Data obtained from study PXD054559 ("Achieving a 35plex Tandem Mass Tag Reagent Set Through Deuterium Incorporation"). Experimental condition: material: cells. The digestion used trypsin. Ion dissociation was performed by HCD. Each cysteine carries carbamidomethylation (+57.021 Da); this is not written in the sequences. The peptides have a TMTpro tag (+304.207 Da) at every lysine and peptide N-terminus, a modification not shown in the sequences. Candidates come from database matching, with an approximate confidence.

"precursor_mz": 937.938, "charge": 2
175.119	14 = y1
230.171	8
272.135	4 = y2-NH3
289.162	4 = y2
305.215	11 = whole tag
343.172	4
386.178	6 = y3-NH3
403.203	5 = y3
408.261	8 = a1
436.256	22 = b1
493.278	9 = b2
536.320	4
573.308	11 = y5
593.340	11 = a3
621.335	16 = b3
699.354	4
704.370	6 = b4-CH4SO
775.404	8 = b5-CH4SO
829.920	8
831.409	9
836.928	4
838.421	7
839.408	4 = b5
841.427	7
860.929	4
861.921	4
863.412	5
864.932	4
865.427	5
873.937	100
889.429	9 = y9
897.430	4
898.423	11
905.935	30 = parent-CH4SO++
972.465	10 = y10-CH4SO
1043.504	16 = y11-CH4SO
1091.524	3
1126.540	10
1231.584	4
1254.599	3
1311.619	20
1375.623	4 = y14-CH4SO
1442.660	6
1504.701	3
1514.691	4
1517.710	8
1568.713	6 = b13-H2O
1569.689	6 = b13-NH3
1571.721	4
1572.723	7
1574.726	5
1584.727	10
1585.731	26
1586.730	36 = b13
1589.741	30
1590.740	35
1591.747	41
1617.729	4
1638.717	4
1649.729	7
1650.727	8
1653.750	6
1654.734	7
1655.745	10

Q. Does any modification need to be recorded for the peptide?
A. Yes. Present: oxidation on M4 and oxidation on M6.

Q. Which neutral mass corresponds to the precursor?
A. 1873.861 Da, the result of (m/z minus 1.00728) times 2.

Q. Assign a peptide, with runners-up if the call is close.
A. MGQM(ox)AM(ox)GGAMGINNR (very high)